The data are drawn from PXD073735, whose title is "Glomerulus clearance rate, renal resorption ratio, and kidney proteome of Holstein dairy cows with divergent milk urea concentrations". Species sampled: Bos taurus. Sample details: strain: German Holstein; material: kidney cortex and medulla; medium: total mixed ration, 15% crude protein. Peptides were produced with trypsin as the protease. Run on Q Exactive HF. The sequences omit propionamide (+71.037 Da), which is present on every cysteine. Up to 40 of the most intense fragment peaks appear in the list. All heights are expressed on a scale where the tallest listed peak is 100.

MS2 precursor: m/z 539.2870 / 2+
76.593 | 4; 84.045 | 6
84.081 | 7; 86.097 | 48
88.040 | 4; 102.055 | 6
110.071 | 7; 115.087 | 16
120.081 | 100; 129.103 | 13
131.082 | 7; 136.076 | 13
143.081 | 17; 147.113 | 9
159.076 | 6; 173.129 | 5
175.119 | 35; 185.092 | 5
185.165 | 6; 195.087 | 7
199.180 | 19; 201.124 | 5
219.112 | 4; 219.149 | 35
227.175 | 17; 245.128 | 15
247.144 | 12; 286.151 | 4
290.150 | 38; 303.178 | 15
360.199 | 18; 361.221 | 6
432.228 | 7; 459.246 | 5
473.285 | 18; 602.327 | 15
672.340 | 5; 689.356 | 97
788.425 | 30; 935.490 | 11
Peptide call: AAFVSELGQR (99%)
PTMs: none | Theoretical neutral mass: 1076.5615 Da | Explained intensity: 76% | Cleavages seen: 8 of 9 | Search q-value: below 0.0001 | Neutral mass: 1076.559 Da | Residues whose order the peaks leave open: none
Labelled peaks: 120.081 (imm(F)), 689.356 (y6), 86.097 (imm(L/I)), 290.150 (b3), 219.149 (int FV-CO), 175.119 (y1), 788.425 (y7), 473.285 (y4), 360.199 (y3), 143.081 (b2), 115.087 (a2), 602.327 (y5), 303.178 (y2), 247.144 (int FV), 935.490 (y8), 84.045 (imm(E-H2O)), 102.055 (imm(E)), 459.246 (y8-H2O^2), 286.151 (y2-NH3), 219.112 (int AF)